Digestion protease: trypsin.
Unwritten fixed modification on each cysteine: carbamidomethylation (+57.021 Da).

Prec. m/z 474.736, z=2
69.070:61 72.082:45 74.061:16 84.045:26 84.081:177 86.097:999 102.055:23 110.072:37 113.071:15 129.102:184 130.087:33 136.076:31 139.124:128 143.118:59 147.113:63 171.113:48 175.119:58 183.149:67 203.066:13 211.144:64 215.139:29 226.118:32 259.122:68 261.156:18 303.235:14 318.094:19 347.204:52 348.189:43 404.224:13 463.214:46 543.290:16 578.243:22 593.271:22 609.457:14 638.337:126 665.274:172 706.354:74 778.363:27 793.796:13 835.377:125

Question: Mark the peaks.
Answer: y1 = 147.113, y2 = 261.156, y3 = 348.189, y4 = 463.214, y5 = 578.243, y6 = 665.274, y7 = 778.363, y8 = 835.377, b2 = 171.113, y1-H2O = 129.102, y1-NH3 = 130.087, a2 = 143.118, internal SD = 203.066, internal SDD = 318.094, K-NH3 immonium = 84.081, L/I immonium = 86.097

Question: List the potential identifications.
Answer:
* IGISDDSNK, probability 99%

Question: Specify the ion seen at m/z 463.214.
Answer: m/z 463.214 corresponds to y4, i.e. the last 4 residues (DSNK), charge 1+.

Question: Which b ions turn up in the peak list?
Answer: b2.

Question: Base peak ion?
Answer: m/z: 86.097 | Ion: L/I immonium | Description: the immonium ion of leucine or isoleucine

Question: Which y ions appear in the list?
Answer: y1, y2, y3, y4, y5, y6, y7 and y8.